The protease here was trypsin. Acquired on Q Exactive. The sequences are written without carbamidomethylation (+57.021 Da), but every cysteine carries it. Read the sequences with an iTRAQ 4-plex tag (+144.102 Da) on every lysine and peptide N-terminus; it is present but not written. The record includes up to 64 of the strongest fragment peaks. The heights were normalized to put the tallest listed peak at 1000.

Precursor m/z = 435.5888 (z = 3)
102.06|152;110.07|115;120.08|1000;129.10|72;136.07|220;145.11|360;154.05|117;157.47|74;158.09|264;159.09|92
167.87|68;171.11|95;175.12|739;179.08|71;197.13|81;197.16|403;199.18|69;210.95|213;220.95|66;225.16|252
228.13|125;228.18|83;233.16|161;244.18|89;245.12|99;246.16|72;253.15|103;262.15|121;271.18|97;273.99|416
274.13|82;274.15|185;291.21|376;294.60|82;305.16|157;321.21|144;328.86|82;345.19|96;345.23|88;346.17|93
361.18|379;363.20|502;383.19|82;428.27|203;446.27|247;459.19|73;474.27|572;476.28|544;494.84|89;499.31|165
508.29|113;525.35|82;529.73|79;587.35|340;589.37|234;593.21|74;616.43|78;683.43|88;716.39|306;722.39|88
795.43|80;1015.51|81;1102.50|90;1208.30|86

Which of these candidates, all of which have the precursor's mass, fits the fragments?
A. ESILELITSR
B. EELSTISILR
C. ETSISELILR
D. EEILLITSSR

Choice A (ESILELITSR). Count of matched b and y ions: 10 for A, 2 for B, 2 for C and 3 for D.

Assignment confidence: confident, 99%
Fragment annotation:
* 102.06 = imm(E)
* 145.11 = whole tag
* 158.09 = y1-17
* 175.12 = y1
* 245.12 = y2-17
* 246.16 = a1
* 262.15 = y2
* 274.15 = b1
* 345.19 = y3-18
* 346.17 = y3-17
* 361.18 = b2
* 363.20 = y3
* 446.27 = a3
* 474.27 = b3
* 476.28 = y4
* 587.35 = b4
* 589.37 = y5
* 716.39 = b5